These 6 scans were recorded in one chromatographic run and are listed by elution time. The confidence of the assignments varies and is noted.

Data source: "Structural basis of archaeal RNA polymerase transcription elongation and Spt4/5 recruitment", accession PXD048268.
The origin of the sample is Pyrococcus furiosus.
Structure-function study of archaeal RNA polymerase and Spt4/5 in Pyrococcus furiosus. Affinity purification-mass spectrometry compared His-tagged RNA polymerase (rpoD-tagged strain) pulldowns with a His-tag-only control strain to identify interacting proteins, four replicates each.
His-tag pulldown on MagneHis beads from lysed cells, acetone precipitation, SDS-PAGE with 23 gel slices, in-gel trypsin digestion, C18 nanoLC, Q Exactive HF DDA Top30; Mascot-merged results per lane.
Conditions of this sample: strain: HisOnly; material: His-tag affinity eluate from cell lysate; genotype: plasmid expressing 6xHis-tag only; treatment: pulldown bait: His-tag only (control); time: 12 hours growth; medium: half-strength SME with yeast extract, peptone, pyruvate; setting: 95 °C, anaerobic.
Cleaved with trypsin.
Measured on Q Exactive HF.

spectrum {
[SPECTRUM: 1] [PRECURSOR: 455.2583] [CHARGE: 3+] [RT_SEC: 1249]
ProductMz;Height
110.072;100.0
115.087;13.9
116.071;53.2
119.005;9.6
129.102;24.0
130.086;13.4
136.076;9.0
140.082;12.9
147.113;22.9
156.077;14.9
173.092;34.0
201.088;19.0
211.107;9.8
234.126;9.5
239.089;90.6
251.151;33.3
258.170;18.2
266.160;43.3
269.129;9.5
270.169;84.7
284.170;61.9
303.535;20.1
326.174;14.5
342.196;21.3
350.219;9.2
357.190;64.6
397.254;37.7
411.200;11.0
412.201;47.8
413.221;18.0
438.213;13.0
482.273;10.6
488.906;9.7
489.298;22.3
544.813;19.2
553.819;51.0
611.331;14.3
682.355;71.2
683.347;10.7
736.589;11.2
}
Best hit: unassigned

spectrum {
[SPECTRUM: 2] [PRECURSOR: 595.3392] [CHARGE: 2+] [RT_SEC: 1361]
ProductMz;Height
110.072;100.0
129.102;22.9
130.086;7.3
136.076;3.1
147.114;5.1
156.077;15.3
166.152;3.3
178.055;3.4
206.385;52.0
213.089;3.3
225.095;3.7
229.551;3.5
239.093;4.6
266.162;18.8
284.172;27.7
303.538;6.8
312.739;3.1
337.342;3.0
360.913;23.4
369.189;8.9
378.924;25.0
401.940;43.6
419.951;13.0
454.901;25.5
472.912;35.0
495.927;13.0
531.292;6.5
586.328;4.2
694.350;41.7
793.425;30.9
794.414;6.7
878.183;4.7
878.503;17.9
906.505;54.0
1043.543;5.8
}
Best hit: no peptide assigned

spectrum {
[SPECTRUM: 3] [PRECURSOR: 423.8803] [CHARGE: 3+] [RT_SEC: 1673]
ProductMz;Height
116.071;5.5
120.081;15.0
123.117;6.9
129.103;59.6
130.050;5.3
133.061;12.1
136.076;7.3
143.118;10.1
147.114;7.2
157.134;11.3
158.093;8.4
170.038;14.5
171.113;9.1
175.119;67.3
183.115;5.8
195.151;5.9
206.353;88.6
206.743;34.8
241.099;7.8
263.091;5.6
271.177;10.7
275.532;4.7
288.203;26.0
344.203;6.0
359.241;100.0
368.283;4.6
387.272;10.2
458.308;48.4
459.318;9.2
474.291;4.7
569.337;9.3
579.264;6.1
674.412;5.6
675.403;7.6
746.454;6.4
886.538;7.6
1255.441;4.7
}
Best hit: no confident match

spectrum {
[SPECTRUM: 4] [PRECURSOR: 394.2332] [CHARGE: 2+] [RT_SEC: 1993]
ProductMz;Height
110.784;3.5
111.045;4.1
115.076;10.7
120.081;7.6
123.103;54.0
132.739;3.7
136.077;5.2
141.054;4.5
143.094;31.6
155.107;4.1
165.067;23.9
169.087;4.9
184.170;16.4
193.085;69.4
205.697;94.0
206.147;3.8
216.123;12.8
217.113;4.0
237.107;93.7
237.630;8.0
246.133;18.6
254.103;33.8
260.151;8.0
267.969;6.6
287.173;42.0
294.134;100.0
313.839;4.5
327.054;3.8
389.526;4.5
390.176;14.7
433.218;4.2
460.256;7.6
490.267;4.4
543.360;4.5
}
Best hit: not identified

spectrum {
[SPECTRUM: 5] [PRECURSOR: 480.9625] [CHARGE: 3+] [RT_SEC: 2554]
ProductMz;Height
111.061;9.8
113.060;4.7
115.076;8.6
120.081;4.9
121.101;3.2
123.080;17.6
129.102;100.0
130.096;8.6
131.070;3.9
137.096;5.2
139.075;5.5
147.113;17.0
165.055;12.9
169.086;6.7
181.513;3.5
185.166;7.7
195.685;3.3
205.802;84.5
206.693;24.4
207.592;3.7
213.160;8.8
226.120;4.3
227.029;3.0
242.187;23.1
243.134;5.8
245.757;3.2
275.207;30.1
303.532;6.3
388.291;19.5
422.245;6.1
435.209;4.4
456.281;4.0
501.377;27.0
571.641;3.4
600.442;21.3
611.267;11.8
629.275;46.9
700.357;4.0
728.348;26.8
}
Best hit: unassigned

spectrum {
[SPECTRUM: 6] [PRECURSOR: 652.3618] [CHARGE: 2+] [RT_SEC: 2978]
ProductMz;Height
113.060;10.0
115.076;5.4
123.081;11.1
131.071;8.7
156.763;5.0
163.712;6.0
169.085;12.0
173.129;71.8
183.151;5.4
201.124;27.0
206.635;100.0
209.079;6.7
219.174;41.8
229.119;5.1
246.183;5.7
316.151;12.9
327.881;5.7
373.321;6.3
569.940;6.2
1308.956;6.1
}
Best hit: unassigned